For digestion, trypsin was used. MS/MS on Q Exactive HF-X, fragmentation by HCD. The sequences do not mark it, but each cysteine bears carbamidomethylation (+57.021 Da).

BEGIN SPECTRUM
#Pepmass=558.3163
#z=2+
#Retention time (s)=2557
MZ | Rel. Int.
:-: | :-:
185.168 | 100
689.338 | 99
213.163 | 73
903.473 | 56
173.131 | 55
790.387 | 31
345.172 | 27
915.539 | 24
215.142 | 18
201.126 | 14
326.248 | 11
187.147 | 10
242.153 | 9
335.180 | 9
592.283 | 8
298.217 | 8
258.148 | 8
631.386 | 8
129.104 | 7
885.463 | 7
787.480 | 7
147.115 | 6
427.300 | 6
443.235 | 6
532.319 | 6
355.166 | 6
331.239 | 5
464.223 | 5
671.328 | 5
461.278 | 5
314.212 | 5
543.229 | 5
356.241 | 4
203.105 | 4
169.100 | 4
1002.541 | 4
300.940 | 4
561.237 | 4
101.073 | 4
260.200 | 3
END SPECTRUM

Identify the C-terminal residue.
Lysine (K)

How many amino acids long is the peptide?
Length: 11 residues.

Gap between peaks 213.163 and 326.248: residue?
Observed 113.085, residue mass 113.084, matched to leucine or isoleucine (L/I).

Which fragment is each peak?
147.115 y1, 335.180 y3, 464.223 y4, 592.283 y6, 689.338 y7, 345.172 y7²⁺, 790.387 y8, 903.473 y9, 1002.541 y10, 213.163 b2, 326.248 b3, 427.300 b4, 129.104 y1-H2O, 671.328 y7-H2O, 885.463 y9-H2O, 443.235 y9-H2O²⁺, 185.168 a2, 187.147 int. LT-CO, 215.142 int. LT, 314.212 int. VLT, 355.166 int. PGAE, 543.229 int. PGAEGM

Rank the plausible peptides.
LVLTPGAEGMK
Confidence: firm

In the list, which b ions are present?
b2, b3 and b4.